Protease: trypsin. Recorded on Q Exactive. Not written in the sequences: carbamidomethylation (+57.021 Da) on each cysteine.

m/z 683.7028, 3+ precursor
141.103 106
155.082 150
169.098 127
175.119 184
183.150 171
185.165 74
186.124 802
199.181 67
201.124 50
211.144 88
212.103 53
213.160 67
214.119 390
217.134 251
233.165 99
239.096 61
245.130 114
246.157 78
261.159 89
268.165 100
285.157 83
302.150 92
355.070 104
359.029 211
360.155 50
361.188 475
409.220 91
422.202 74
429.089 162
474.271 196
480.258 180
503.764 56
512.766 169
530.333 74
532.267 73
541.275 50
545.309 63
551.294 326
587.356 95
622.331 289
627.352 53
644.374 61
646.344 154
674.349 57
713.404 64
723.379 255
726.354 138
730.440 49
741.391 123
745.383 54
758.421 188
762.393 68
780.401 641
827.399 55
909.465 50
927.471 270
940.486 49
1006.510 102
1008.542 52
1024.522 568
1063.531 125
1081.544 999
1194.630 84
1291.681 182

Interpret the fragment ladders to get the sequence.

Precursor at m/z 683.7028 and 3+, hence neutral mass 2048.087 Da.

y series, read from the C-terminus, starting from water plus a proton (19.018):
y1 175.119: +156.101 = R
y2 246.157: +71.038 = A
y3 409.220: +163.063 = Y
y4 480.258: +71.038 = A
y5 551.294: +71.036 = A
y6 622.331: +71.037 = A
y7 723.379: +101.048 = T
y8 780.401: +57.022 = G
y9 927.471: +147.070 = F
y10 1024.522: +97.051 = P
y11 1081.544: +57.022 = G
y12 1194.630: +113.086 = L/I
y13 1291.681: +97.051 = P
Whole peptide (MH+) minus the last y ion: 757.41 = a stretch that the mass alone does not identify

b ions: N-terminus first, starting mass one proton (1.007):
b2 214.119: +213.112 = maybe G + R, or N + V; order not shown
b3 361.188: +147.069 = F
b4 474.271: +113.083 = L/I
b5 587.356: +113.085 = L/I
b6 644.374: +57.018 = G
b7 758.421: +114.047 = N

The steps fix (213.112 Da)FLLGNPLGPFGTAAAYAR, where a mass stands for residues that they leave open. L is written for L/I.

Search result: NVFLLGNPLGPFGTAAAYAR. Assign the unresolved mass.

213.112 Da is NV, whose residues add up to 213.111.
Calculated mass 2048.084 Da; observed 2048.087 Da.

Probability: 99%
Assigned peaks: 155.08 (GP internal), 175.12 (y1), 183.15 (PL-CO internal), 186.12 (a2), 211.14 (PL internal), 212.10 (NP internal), 214.12 (b2), 217.13 (PF-CO internal), 233.17 (FL-CO internal), 245.13 (PF internal), 246.16 (y2), 261.16 (FL internal), 268.17 (PLG internal), 285.16 (LGN internal), 302.15 (GPF internal), 361.19 (b3), 409.22 (y3), 474.27 (b4), 480.26 (y4), 503.76 (y10-H2O²⁺), 512.77 (y10²⁺), 532.27 (y11-H2O²⁺), 541.28 (y11²⁺), 551.29 (y5), 587.36 (b5), 622.33 (y6), 627.35 (b6-NH3), 644.37 (b6), 646.34 (y13²⁺), 723.38 (y7), 741.39 (b7-NH3), 758.42 (b7), 762.39 (y8-H2O), 780.40 (y8), 909.47 (y9-H2O), 927.47 (y9), 1006.51 (y10-H2O), 1024.52 (y10), 1063.53 (y11-H2O), 1081.54 (y11), 1194.63 (y12), 1291.68 (y13)